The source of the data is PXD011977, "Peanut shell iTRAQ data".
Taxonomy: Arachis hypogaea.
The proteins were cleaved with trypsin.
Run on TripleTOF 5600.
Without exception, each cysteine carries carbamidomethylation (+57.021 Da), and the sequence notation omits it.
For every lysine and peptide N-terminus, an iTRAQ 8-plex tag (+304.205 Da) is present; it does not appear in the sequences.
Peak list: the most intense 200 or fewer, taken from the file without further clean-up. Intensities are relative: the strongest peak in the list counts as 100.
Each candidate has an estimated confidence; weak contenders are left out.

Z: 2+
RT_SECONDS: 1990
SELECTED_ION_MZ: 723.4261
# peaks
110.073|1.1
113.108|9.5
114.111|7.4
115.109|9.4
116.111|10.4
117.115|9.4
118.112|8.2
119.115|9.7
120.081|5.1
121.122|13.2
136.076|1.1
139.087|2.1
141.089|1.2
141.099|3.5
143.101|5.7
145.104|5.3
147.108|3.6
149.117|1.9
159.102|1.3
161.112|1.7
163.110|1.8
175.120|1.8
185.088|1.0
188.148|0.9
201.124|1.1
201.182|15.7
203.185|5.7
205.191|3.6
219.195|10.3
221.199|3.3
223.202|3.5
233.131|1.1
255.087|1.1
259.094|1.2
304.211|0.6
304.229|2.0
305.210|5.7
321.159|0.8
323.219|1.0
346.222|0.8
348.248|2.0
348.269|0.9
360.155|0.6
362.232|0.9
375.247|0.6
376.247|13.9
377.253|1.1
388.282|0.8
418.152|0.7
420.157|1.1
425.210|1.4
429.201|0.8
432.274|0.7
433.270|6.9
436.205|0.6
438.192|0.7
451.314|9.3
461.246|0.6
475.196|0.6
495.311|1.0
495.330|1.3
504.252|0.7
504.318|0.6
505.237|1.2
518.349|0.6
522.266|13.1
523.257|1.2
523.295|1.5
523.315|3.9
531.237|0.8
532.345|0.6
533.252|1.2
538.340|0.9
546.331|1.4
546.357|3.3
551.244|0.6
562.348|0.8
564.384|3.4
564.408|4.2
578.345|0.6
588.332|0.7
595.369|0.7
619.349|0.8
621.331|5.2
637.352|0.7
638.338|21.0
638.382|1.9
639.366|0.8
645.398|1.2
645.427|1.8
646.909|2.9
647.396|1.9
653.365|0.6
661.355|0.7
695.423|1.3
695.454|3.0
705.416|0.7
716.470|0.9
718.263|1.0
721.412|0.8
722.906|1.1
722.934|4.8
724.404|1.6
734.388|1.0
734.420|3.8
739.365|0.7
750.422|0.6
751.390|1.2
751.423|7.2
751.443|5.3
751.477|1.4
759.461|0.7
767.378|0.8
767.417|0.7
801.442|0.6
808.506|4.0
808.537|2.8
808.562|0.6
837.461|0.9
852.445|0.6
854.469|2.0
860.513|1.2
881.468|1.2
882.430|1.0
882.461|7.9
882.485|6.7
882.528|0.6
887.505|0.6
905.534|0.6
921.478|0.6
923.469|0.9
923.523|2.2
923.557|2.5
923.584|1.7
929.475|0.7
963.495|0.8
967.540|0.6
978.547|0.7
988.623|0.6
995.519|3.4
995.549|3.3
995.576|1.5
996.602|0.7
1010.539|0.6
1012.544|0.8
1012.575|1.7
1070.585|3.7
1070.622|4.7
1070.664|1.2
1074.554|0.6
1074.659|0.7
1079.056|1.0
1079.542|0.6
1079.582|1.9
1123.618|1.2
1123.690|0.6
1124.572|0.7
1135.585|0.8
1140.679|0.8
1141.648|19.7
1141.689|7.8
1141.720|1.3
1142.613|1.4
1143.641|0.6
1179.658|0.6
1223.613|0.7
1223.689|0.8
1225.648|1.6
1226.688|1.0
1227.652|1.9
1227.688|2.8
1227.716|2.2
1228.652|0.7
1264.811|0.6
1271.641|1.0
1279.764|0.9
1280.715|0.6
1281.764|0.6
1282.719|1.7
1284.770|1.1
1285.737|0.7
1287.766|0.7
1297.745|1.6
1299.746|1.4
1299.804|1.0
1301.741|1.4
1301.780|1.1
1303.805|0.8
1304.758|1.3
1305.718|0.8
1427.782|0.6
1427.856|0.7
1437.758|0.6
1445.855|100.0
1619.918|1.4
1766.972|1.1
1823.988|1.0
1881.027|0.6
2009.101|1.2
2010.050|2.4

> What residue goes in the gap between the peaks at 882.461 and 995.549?
Observed 113.088, residue mass 113.084, matched to leucine or isoleucine (L/I).

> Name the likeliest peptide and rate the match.
AFDLMLK
Assignment confidence: 99%

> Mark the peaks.
y1 = 451.314; y2 = 564.408; y3 = 695.454; y4 = 808.537; y5 = 923.557; y6 = 1070.622; b1 = 376.247; b2 = 523.315; b3 = 638.338; b4 = 751.423; b5 = 882.461; b6 = 995.549; y5-H2O = 905.534; a1 = 348.248; a2 = 495.330; a5 = 854.469; prec = 1445.855; int. DLM = 360.155; intact tag = 305.210; tag reporter = 113.108; tag reporter = 114.111; tag reporter = 115.109; tag reporter = 116.111; tag reporter = 117.115; tag reporter = 118.112; tag reporter = 119.115; tag reporter = 121.122; b1 13C = 377.253

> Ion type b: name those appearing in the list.
b1, b2, b3, b4, b5 and b6.

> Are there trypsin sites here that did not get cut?
Zero.

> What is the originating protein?
Alcohol dehydrogenase 1 (Ahy_A07g033904, A0A445CAE3), residues 368 to 374; it is shared, with other genes numbering 2.